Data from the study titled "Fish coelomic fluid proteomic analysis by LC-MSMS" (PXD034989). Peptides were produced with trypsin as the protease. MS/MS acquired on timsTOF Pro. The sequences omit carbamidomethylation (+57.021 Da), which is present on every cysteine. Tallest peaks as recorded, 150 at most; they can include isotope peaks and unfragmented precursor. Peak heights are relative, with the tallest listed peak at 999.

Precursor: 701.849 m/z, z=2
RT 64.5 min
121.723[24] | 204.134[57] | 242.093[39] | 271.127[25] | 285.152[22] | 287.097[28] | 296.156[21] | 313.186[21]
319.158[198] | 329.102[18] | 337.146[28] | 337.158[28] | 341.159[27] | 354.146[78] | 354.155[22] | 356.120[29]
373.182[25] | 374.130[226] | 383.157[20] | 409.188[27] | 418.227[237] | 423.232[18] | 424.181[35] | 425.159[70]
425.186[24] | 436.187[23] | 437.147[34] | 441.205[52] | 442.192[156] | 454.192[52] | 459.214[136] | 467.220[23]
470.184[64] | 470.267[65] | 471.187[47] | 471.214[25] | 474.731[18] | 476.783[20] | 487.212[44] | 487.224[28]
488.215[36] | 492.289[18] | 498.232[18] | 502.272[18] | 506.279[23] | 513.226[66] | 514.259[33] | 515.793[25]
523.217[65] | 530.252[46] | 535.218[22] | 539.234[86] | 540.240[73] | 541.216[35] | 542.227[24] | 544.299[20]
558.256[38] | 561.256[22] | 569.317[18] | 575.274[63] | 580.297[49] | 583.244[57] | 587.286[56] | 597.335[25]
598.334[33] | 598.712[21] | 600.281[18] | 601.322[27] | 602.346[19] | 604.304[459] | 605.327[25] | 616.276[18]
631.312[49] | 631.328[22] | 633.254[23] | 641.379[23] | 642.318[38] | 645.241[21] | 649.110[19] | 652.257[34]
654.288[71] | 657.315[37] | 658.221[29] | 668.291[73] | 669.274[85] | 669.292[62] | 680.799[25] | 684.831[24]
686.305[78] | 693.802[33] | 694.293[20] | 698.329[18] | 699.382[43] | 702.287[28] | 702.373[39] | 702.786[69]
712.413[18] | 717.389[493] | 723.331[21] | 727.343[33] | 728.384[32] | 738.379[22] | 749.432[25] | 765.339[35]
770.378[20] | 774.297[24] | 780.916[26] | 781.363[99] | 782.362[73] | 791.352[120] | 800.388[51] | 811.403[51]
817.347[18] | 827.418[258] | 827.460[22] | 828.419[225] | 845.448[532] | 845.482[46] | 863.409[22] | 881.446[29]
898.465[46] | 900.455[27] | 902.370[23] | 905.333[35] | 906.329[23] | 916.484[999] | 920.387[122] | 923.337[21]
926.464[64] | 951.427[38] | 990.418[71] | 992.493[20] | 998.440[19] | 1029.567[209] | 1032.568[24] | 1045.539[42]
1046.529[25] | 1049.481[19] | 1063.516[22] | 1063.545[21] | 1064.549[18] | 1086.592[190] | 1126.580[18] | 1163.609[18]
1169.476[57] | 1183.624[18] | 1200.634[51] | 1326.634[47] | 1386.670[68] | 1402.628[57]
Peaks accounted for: {"204.134": "y2 +GK", "319.158": "y3 +D", "418.227": "y4 +V", "604.304": "y5 +W", "717.389": "y6 +L", "845.448": "y7 +Q", "423.232": "y7^2", "916.484": "y8 +A", "1029.567": "y9 +L", "1086.592": "y10 +G", "1200.634": "y11 +N", "374.130": "b4", "487.212": "b5 +L", "558.256": "b6 +A", "686.305": "b7 +Q", "587.286": "y5-17", "699.382": "y6-18", "898.465": "y8-18", "506.279": "y9-18^2", "356.120": "b4-18", "470.184": "b5-17", "541.216": "b6-17", "668.291": "b7-18", "669.274": "b7-17", "459.214": "a5", "530.252": "a6", "285.152": "internal NGL", "287.097": "internal DNG", "313.186": "internal LAQ", "514.259": "internal LWVD", "669.292": "b7-18+i"}
Hits:
* SDNGLAQLWVDGK, high
Modifications: none; Elemental formula: C61H95N17O21; Share of listed intensity explained: 49%; Cleavages seen: 10 of 12; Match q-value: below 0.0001; Protein: Pentraxin family member (LOC116049527, A0A8D0CY19); Protein positions: 118-130